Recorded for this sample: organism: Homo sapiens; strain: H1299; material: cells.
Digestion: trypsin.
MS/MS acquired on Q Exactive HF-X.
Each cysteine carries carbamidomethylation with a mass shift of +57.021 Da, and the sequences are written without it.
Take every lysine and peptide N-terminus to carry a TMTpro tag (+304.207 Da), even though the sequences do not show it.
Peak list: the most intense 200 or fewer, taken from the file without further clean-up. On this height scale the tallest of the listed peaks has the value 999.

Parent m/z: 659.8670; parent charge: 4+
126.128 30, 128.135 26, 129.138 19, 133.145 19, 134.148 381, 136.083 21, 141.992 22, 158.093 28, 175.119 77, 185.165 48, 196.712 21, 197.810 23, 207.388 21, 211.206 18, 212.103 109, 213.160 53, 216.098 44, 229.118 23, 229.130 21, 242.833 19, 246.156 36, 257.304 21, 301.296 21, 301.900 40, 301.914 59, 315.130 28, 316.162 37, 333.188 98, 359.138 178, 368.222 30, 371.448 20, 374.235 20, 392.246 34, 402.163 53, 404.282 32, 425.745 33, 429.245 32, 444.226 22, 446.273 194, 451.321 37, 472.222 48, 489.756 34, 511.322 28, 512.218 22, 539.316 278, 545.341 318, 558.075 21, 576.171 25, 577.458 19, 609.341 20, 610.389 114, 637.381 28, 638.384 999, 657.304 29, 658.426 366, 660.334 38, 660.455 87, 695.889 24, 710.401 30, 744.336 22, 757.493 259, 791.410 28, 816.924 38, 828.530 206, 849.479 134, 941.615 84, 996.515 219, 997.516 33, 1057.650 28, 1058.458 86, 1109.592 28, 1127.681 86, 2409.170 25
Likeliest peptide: SFVPNM[Oxidation]IGGASQADLAVLVISAR
Reliability: very high, 99%
Modified residues: oxidation on M6 | Monoisotopic mass: 2635.4328 Da | Share of listed intensity explained: 75% | Bond coverage: 15 of 22 | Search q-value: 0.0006 | Residues the ladder does not order: P4-N5, G8-Q12, A13-D14, V17-L18
Annotation: 638.384 = b3; 134.148 = reporter; 545.341 = y5; 539.316 = b2; 757.493 = y7; 996.515 = b6; 828.530 = y8; 446.273 = y4; 359.138 = int(PNM[Oxidation]); 849.479 = b5; 610.389 = a3; 212.103 = int(PN); 333.188 = y3; 1127.681 = y11; 941.615 = y9; 175.119 = y1; 402.163 = int(SQAD); 213.160 = int(VL); 472.222 = int(PNM[Oxidation]I); 185.165 = int(VL-CO); 216.098 = int(SQ); 316.162 = y3-NH3; 246.156 = y2; 392.246 = b1; 997.516 = b6 13C; 429.245 = y4-NH3; 126.128 = reporter; 1109.592 = b7; 158.093 = y1-NH3; 511.322 = a2; 315.130 = int(QAD); 128.135 = reporter; 229.118 = int(DL); 229.130 = y2-NH3; 133.145 = reporter; 129.138 = reporter